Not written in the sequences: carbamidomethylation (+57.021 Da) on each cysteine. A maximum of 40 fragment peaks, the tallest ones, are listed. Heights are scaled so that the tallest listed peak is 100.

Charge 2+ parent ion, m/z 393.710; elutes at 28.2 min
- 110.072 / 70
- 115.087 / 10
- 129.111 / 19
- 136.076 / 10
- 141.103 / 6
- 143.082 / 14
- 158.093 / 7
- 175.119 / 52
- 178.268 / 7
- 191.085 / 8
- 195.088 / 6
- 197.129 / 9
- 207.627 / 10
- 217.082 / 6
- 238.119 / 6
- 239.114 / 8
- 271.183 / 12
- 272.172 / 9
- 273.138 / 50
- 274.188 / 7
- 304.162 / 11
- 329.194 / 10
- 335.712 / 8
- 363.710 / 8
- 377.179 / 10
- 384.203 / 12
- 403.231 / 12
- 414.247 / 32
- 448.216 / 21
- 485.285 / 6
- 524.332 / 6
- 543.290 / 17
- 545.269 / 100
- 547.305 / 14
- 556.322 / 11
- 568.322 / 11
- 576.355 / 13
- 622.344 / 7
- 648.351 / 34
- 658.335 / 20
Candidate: AAVPASDR
Assignment confidence: secure, 98%
Modified residues: none
Theoretical neutral mass: 785.4032 Da
Explained intensity: 38%
Bonds covered: 5 of 7
Species: Rhizobium etli
Observed mass: 785.405 Da
What each peak is: 115.087 [a2], 143.082 [b2], 158.093 [y1-NH3], 175.119 [y1], 273.138 [y5^2], 377.179 [y3], 448.216 [y4], 545.269 [y5]

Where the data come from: Source species: Rhizobium etli CFN 42. Sample conditions: strain: CFN42; material: free-living cells; setting: free-living culture; time: 6 h growth; medium: minimal medium with ammonium chloride and succinate. Cleavage enzyme: trypsin. The spectra come from LTQ, and fragmentation was by HCD.